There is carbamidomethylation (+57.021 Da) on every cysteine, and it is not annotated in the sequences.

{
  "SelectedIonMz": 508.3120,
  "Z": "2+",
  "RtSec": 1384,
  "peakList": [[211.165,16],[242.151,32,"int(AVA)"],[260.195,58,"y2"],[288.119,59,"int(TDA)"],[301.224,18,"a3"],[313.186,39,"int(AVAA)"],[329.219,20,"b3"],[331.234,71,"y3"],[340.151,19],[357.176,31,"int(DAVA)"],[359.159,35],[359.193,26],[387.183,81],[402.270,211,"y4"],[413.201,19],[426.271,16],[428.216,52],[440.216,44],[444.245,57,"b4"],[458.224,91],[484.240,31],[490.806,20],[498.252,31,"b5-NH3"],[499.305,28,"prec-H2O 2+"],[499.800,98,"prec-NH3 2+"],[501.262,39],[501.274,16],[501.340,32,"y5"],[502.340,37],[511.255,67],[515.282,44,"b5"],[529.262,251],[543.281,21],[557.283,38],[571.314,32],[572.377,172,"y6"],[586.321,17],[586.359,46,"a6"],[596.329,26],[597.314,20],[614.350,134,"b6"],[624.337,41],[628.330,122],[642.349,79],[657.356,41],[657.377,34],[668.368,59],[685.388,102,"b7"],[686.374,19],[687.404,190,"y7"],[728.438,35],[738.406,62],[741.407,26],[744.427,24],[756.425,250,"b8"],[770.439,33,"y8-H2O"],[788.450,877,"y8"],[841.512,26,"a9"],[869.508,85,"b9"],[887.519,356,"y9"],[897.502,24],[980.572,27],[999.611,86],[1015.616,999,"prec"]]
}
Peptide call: KVTDAVAAIK
Estimated probability: 99%
Calculated monoisotopic mass: 1014.6073 Da
Precursor mass error: +2.1 ppm
Share of listed intensity explained: 71%
Backbone bonds with an ion: 9 of 9
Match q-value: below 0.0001
Protein match: GDP-mannose 4,6-dehydratase (gmd, O85352)
Location: 195-204
Taxon: Caulobacter vibrioides
Observed mass: 1014.609 Da

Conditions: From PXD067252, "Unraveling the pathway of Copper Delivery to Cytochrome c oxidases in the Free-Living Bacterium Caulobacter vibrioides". Sample species: Caulobacter vibrioides NA1000. Sample conditions: strain: NA1000; material: whole cells. Cleavage enzyme: trypsin. The experiment used timsTOF Pro as its mass spectrometer.